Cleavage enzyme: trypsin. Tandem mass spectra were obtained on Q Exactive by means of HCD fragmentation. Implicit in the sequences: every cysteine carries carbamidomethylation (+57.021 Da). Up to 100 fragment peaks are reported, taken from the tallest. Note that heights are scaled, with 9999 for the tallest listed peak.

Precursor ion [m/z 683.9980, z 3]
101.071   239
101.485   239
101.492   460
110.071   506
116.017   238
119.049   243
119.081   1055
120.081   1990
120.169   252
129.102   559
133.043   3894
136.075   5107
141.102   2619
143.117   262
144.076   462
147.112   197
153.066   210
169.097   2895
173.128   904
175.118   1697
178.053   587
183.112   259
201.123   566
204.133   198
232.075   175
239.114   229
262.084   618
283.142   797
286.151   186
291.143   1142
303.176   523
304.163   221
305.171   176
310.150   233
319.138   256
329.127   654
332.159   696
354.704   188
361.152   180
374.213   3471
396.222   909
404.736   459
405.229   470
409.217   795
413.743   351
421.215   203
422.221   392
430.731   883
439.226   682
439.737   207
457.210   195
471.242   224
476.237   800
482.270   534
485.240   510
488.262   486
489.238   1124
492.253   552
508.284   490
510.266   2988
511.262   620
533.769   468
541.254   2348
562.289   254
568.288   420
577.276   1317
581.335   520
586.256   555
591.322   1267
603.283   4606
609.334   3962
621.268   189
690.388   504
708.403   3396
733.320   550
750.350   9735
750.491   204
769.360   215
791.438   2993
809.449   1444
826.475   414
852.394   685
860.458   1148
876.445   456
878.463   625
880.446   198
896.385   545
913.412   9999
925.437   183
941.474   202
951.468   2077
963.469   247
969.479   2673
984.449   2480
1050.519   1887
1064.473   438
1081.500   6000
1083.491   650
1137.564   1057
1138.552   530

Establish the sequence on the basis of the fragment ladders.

Precursor record: m/z 683.9980 | charge 3+ | neutral mass 2048.972 Da.

From the C-terminus, the y series, with water plus one proton (19.018) as its origin:
y1 175.118: +156.100 = R
y2 303.176: +128.058 = Q
y3 374.213: +71.037 = A
y4 489.238: +115.025 = D
y5 603.283: +114.045 = N
y6 750.350: +147.067 = F
y7 913.412: +163.062 = Y
y8 984.449: +71.037 = A
y9 1081.500: +97.051 = P
MH+ - last y ion: 968.48 = a gap (residues unknown)

b series read N-terminus first; origin at a proton (1.007):
b2 201.123: +200.116 = a gap (could be L/I + S, or T + V, in either order)
b4 439.226: +238.103 = a gap (could be H + T, in either order)
b5 510.266: +71.040 = A
b6 609.334: +99.068 = V
b7 708.403: +99.069 = V
b8 809.449: +101.046 = T
b9 969.479: +160.030 = C(+57.02)
b11 1137.564: +168.085 = a gap (could be A + P, in either order)

Combined: [200.116 Da][238.103 Da]AVVTCPAYFNDAQR. These steps give only the mass of each gap.

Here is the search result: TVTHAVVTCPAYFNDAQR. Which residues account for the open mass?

TV accounts for the 200.116 gap (calc. 200.116).
TH accounts for the 238.103 gap (calc. 238.107).
Calculated mass 2048.974 Da; observed 2048.972 Da.

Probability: 99%
Explained peaks: 101.071 [immonium Q]; 110.071 [immonium H]; 120.081 [immonium F]; 133.043 [immonium C(cam)]; 136.075 [immonium Y]; 141.102 [int PA-CO]; 169.097 [int PA]; 173.128 [a2]; 175.118 [y1]; 183.112 [b2-H2O]; 201.123 [b2]; 239.114 [int TH]; 262.084 [int TC]; 286.151 [y2-NH3]; 303.176 [y2]; 305.171 [b6++]; 310.150 [int THA]; 329.127 [int CPA]; 332.159 [int PAY]; 354.704 [b7++]; 361.152 [int VTC]; 374.213 [y3]; 396.222 [b8-H2O++]; 405.229 [b8++]; 409.217 [int VTHA]; 421.215 [b4-H2O]; 439.226 [b4]; 457.210 [y7++]; 476.237 [b9-H2O++]; 482.270 [a5]; 485.240 [b9++]; 489.238 [y4]; 492.253 [b5-H2O]; 510.266 [b5]; 533.769 [b10++]; 541.254 [y9++]; 581.335 [a6]; 586.256 [y5-NH3]; 591.322 [b6-H2O]; 603.283 [y5]; 609.334 [b6]; 621.268 [y10++]; 690.388 [b7-H2O]; 708.403 [b7]; 733.320 [y6-NH3]; 750.350 [y6]; 791.438 [b8-H2O]; 809.449 [b8]; 896.385 [y7-NH3]; 913.412 [y7]; 925.437 [y16++]; 951.468 [b9-H2O]; 969.479 [b9]; 984.449 [y8]; 1064.473 [y9-NH3]; 1081.500 [y9]; 1137.564 [b11]